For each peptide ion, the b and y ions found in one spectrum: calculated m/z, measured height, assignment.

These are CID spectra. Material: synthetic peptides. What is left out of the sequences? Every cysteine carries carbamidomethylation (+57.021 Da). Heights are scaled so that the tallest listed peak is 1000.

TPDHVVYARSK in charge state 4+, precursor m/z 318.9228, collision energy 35
391.212:1000 [y10+++]
358.861:111 [y9+++]
362.211:82 [y6++]
312.677:36 [y5++]
411.745:34 [y7++]
274.833:32 [y7+++]
275.635:32 [b5++]
480.275:27 [y8++]
451.194:20 [b4]
624.346:14 [y5]
226.100:14 [b4++]
461.283:10 [y4]
537.788:9 [y9++]
199.108:9 [b2]
376.193:7 [b10+++]
347.182:5 [b9+++]
550.262:2 [b5]
406.701:2 [b7++]
231.145:2 [y4++]
325.169:1 [b6++]
147.113:1 [y1]
208.787:1 [y5+++]
234.145:1 [y2]
314.135:1 [b3]
241.810:1 [y6+++]
320.519:1 [y8+++]
154.433:1 [y4+++]
520.270:1 [b9++]
723.415:1 [y6]
442.219:1 [b8++]
586.315:1 [y10++]
649.330:1 [b6]
822.483:1 [y7]

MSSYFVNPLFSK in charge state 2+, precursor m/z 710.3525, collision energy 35
951.530:1000 [y8]
804.461:950 [y7]
591.350:502 [y5]
1201.625:346 [y10]
1114.593:283 [y9]
381.213:269 [y3]
616.244:223 [b5]
601.316:178 [y10++]
829.355:169 [b7]
1186.560:169 [b10]
1039.492:145 [b9]
705.393:119 [y6]
1288.657:90 [y11]
234.145:82 [y2]
469.175:74 [b4]
494.297:65 [y4]
644.832:65 [y11++]
219.080:56 [b2]
1273.592:40 [b11]
557.800:31 [y9++]
476.269:30 [y8++]
306.112:29 [b3]
715.312:12 [b6]
353.200:12 [y6++]
926.408:9 [b8]

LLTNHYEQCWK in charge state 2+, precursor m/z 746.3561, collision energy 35
633.272:1000 [y9++]
913.387:549 [y6]
525.727:433 [y7++]
1050.446:377 [y7]
689.814:374 [y10++]
871.431:292 [b7]
621.281:250 [y4]
579.325:232 [b5]
1159.520:220 [b9]
500.248:207 [b8++]
1265.537:201 [y9]
999.489:191 [b8]
1345.599:188 [b10]
582.748:157 [y8++]
1164.489:115 [y8]
333.192:109 [y2]
580.264:81 [b9++]
442.266:80 [b4]
328.223:80 [b3]
750.324:65 [y5]
457.197:48 [y6++]
673.303:37 [b10++]
436.219:21 [b7++]
227.175:12 [b2]
1378.621:12 [y10]
290.166:7 [b5++]
375.666:6 [y5++]

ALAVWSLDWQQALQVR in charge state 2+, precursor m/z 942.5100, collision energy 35
1143.591:1000 [y9]
402.246:872 [y3]
714.426:854 [y6]
1482.774:694 [b13]
515.330:689 [y4]
1343.707:666 [y11]
842.484:655 [y7]
586.367:605 [y5]
1028.564:559 [y8]
1369.690:510 [b12]
1610.833:462 [b14]
1709.901:455 [b15]
1256.675:433 [y10]
765.397:390 [y12++]
672.357:385 [y11++]
1042.536:378 [b9]
1298.653:365 [b11]
1170.594:365 [b10]
856.456:344 [b8]
1529.786:312 [y12]
741.429:240 [b7]
628.345:221 [b6]
814.931:218 [y13++]
541.313:194 [b5]
850.449:151 [y14++]
274.187:117 [y2]
355.234:56 [b4]
572.299:33 [y9++]
1628.854:19 [y13]
1699.891:8 [y14]

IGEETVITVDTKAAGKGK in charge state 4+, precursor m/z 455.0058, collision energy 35
538.309:1000 [y11++]
538.630:1000 [b16+++]
594.851:649 [y12++]
396.903:618 [y12+++]
629.314:368 [b6]
487.785:361 [y10++]
438.251:321 [y9++]
568.644:274 [y17+++]
359.208:207 [y11+++]
380.737:163 [y8++]
530.246:139 [b5]
549.637:75 [y16+++]
429.926:62 [y13+++]
742.398:59 [b7]
531.325:55 [y6]
429.198:52 [b4]
325.526:44 [y10+++]
759.430:32 [y15++]
743.393:30 [b15++]
644.385:28 [y13++]
557.637:24 [b17+++]
389.251:18 [y4]
506.623:17 [y15+++]
171.113:17 [b2]
292.503:15 [y9+++]
300.155:13 [b3]
463.608:12 [y14+++]
330.214:12 [y7++]
694.909:10 [y14++]
460.288:10 [y5]
843.446:10 [b8]
760.468:9 [y8]
266.166:6 [y6++]
659.420:5 [y7]
204.134:5 [y2]
254.161:5 [y8+++]
679.364:5 [b13++]
147.113:3 [y1]
195.129:2 [y4++]
875.495:2 [y9]
807.441:2 [b16++]
942.514:1 [b9]
332.229:1 [y3]
166.618:1 [y3++]
130.422:1 [y4+++]
974.563:1 [y10]
823.952:1 [y16++]
1057.541:1 [b10]